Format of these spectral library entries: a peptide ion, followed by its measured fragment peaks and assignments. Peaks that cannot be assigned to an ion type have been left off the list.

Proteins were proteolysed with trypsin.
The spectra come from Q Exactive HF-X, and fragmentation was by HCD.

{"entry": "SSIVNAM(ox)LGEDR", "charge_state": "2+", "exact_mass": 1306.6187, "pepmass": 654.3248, "mz": [175.073, 175.121, 270.148, 288.159, 290.149, 359.232, 387.229, 476.216, 589.302, 672.339, 736.338, 743.376, 807.377, 857.422, 921.420, 956.491, 1020.490], "relInt": [16, 31, 100, 64, 13, 8, 15, 36, 28, 15, 33, 20, 42, 52, 97, 28, 54], "ion": ["b2", "y1", "b3-18", "b3", "y2", "a4", "b4", "y4", "y5", "y6-64", "y6", "y7-64", "y7", "y8-64", "y8", "y9-64", "y9"]}
Estimated confidence: 0.99

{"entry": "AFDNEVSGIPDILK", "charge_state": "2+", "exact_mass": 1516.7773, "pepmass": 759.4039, "mz": [120.083, 147.115, 191.120, 219.116, 260.200, 326.174, 439.260, 577.231, 585.367, 755.477, 842.508, 941.578], "relInt": [52, 29, 37, 18, 24, 39, 56, 20, 100, 27, 80, 42], "ion": ["immonium F", "y1", "a2", "b2", "y2", "int. IPD", "int. IPDI", "b5", "y5", "y7", "y8", "y9"]}
Estimated confidence: 0.99